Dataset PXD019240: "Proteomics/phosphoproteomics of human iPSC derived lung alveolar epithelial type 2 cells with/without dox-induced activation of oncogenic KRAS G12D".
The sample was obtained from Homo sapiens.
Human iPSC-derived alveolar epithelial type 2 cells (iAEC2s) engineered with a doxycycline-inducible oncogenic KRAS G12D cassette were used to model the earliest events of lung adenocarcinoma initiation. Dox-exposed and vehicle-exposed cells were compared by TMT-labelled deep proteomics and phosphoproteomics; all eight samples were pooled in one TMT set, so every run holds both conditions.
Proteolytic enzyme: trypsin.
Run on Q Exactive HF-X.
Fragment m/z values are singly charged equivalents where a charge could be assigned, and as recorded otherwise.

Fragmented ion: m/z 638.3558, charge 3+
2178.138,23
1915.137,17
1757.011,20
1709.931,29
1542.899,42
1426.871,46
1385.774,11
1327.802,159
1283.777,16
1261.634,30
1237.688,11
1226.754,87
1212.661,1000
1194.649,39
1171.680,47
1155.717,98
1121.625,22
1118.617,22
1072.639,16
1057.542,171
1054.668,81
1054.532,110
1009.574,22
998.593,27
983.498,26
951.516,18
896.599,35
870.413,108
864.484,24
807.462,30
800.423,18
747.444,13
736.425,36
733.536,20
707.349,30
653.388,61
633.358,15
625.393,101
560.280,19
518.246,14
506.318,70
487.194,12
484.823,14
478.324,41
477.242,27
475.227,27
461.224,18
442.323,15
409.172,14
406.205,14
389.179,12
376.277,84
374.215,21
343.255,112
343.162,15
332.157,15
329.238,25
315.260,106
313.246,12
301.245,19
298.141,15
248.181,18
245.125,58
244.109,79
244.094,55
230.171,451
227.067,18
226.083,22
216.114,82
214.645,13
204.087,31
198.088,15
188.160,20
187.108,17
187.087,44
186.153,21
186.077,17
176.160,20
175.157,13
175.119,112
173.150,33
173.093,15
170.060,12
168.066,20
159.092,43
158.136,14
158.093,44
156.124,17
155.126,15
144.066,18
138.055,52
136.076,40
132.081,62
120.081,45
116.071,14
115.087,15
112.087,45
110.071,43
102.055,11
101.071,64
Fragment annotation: 101.071 -> imm Q; 136.076 -> imm Y; 159.092 -> imm W; 216.114 -> a2; 230.171 -> cleaved tag; 244.109 -> b2; 376.277 -> y1; 487.194 -> b4; 733.536 -> y2; 896.599 -> y3; 1054.668 -> y5; 1155.717 -> y6; 1226.754 -> y7; 1327.802 -> y8; 1426.871 -> y9
Putative peptide: GWQDVTATSAYK[+229.1629]K[+229.1629]
Match probability: 95%
Mods: a TMT 6/10/11-plex tag on K12 and a TMT 6/10/11-plex tag on K13
Calculated mass: 1912.0460 Da
Precursor error: -0.2 ppm
Intensity explained: 27%